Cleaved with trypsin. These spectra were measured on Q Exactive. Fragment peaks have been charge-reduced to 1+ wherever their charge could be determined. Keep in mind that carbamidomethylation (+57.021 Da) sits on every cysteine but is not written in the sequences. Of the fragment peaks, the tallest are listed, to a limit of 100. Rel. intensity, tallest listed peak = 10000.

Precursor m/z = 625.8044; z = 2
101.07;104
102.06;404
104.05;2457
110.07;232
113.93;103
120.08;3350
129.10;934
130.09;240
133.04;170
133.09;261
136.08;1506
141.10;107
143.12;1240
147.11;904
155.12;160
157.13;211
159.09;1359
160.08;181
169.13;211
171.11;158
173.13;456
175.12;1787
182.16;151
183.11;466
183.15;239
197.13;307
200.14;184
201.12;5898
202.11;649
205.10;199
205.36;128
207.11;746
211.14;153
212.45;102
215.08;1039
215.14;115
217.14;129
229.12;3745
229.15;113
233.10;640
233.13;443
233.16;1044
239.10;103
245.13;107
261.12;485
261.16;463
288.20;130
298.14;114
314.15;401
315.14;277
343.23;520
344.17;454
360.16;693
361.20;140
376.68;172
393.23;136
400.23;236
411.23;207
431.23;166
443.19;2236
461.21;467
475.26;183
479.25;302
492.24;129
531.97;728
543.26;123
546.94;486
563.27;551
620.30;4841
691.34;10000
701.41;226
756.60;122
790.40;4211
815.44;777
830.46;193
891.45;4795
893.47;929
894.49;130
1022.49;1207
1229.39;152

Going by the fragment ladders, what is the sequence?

The 2+ precursor ion, m/z 625.8044, has neutral mass 1249.594 Da.

y series read C-terminus first; origin at water plus a proton (19.018):
y1 175.12: +156.10 = R
y2 361.20: +186.08 = W
y3 492.24: +131.04 = M
y4 563.27: +71.03 = A
y5 620.30: +57.03 = G
y6 691.34: +71.04 = A
y7 790.40: +99.06 = V
y8 891.45: +101.05 = T
y9 1022.49: +131.04 = M
What remains between the final y ion and the whole peptide (MH+)? 228.11 = perhaps D + L/I, or E + V, or M + P (order unknown)

b ions read from the N-terminal end; the starting point is a proton (1.007):
b2 229.12: +228.11 = perhaps D + L/I, or E + V, or M + P (order unknown)
b3 360.16: +131.04 = M
b4 461.21: +101.05 = T

That gives <gap 228.11>MTVAGAMWR; these steps do not settle the rest.

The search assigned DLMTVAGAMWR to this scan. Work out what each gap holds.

228.11 = DL (calculated 228.111)
The whole peptide comes to 1249.595 Da, against 1249.594 measured.

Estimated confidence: confident, 99%
Interpreted peaks: 104.05 = M immonium, 143.12 = internal VA-CO, 159.09 = W immonium, 171.11 = internal VA, 175.12 = y1, 201.12 = a2, 205.10 = internal MT-CO, 215.08 = internal MT-H2O, 229.12 = b2, 233.10 = internal MT, 344.17 = y2-NH3, 360.16 = b3, 361.20 = y2, 443.19 = b4-H2O, 461.21 = b4, 492.24 = y3, 563.27 = y4, 620.30 = y5, 691.34 = y6, 790.40 = y7, 891.45 = y8, 1022.49 = y9